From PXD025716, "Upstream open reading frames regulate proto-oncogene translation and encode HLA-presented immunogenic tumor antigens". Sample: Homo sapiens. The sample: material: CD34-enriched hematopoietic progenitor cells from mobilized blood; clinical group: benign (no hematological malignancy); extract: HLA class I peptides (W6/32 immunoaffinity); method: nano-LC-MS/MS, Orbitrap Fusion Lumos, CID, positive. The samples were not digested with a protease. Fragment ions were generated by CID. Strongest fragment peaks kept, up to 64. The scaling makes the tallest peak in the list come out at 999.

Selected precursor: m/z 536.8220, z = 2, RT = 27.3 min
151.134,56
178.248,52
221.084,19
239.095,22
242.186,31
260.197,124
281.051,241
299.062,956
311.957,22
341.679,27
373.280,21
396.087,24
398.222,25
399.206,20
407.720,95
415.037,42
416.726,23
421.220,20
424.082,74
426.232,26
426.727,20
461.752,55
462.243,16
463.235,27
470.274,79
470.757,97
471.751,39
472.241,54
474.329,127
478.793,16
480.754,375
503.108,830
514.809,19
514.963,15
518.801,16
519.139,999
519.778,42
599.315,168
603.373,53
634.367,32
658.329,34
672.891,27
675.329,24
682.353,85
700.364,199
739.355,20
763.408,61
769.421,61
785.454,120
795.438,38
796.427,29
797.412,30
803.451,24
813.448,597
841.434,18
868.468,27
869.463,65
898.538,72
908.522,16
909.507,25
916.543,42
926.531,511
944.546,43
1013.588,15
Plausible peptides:
#1 RIAEETILK, 99%
Monoisotopic mass: 1071.6288 Da; Precursor error: +0.6 ppm; Protein match: Protein FAM50B (FAM50B, Q9Y247)
Fragment matches:
mz,ion
242.186,y2-H2O
260.197,y2
341.679,b6-H2O(2+)
373.280,y3
398.222,b7-H2O(2+)
470.274,b4
474.329,y4
599.315,b5
603.373,y5
682.353,b6-H2O
700.364,b6
785.454,a7
795.438,b7-H2O
796.427,b7-NH3
803.451,y7
813.448,b7
898.538,a8
908.522,b8-H2O
909.507,b8-NH3
916.543,y8
926.531,b8